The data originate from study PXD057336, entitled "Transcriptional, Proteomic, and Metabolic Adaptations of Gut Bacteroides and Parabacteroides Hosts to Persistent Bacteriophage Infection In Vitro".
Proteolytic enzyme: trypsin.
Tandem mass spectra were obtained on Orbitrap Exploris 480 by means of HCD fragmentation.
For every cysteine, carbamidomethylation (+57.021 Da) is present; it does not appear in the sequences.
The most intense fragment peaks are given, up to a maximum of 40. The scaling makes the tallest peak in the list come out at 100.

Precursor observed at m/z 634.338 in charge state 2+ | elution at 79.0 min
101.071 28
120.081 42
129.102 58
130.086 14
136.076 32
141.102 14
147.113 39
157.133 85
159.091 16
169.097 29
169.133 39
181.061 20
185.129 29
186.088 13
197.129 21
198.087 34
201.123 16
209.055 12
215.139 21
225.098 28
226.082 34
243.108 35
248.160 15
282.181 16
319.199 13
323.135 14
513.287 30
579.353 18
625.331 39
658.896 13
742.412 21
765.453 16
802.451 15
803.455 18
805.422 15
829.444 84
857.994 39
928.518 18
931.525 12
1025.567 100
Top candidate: QNPVSYFLATK - high, 99%
Calculated monoisotopic mass: 1266.6608 Da
Matched intensity: 73%
Bonds covered: 8 of 10
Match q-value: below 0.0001
Order taken from the database: Q1-N2, F7-L8
Ions assigned: y1 147.113 | y2 248.160 | y3 319.199 | y5 579.353 | y6 742.412 | y7 829.444 | y8 928.518 | y9 1025.567 | y9^2 513.287 | b2 243.108 | y1-H2O 129.102 | y1-NH3 130.086 | b2-H2O 225.098 | b2-NH3 226.082 | b3-NH3 323.135 | a1 101.071 | parent-H2O^2 625.331 | internal LA-CO 157.133 | internal PV-CO 169.133 | internal LA 185.129 | internal PV 197.129 | immonium F 120.081 | immonium Y 136.076